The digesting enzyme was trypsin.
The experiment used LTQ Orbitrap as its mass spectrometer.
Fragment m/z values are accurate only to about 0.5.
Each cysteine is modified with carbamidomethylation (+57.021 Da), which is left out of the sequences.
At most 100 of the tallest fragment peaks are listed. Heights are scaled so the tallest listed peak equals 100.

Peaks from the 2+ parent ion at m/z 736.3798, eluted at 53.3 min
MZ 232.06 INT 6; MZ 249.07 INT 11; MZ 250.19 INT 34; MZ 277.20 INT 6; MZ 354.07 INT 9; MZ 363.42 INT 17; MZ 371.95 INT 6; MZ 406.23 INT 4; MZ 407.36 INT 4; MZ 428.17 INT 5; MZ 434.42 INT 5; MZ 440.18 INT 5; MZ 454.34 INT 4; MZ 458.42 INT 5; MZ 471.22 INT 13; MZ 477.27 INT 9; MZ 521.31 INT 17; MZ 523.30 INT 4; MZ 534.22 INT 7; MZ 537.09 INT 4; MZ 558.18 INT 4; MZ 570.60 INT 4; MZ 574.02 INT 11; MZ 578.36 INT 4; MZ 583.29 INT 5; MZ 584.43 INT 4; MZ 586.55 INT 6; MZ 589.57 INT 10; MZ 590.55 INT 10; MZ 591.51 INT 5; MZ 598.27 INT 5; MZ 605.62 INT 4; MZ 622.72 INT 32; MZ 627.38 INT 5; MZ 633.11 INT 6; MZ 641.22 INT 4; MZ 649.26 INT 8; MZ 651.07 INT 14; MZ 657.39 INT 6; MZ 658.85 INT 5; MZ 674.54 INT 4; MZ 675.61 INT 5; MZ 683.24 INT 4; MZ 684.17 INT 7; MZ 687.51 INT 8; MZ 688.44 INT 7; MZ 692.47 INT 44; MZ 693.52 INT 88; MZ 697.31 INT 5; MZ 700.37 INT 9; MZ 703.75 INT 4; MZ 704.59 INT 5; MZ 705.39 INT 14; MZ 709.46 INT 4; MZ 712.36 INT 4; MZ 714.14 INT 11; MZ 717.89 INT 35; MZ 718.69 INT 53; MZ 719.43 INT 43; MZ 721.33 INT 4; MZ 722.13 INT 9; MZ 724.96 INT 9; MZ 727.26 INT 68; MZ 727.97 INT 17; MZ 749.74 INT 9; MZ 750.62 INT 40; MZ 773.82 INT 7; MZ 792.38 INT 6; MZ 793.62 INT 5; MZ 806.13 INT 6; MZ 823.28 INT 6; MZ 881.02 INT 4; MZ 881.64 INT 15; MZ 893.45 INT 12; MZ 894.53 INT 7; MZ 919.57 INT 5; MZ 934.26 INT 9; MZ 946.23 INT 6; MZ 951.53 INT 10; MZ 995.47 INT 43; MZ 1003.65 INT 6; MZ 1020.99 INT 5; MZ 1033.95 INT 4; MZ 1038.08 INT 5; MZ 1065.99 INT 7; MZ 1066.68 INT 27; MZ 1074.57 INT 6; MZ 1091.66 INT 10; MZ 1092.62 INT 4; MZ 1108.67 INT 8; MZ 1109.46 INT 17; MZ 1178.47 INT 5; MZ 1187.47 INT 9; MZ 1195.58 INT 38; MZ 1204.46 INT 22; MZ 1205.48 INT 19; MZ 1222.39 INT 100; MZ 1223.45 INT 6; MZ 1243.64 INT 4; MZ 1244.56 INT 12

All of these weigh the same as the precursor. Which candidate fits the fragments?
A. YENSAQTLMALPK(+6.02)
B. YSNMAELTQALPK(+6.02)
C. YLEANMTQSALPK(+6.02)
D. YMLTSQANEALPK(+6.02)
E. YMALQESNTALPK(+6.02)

C, namely YLEANMTQSALPK(+6.02). Matches among the b and y ions: 11 for A, 6 for B, 22 for C, 7 for D and 9 for E.

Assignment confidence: 0.99
Marked peaks: 250.19 = y2+ +PK(+6.02); 363.42 = y3+ +L; 434.42 = y4+ +A; 521.31 = y5+ +S; 649.26 = y6+ +Q; 750.62 = y7+ +T; 881.64 = y8+ +M; 995.47 = y9+ +N; 1066.68 = y10+ +A; 1195.58 = y11+ +E; 277.20 = b2+ +YL; 406.23 = b3+ +E; 477.27 = b4+ +A; 722.13 = b6+ +NM; 823.28 = b7+ +T; 951.53 = b8+ +Q; 1109.46 = b10+ +SA; 1222.39 = b11+ +L; 705.39 = b6-NH3+; 934.26 = b8-NH3+; 1204.46 = b11-H2O+; 249.07 = a2+; 727.26 = parent-H2O++; 1205.48 = b11-H2O+ M+1; 1223.45 = b11+ M+1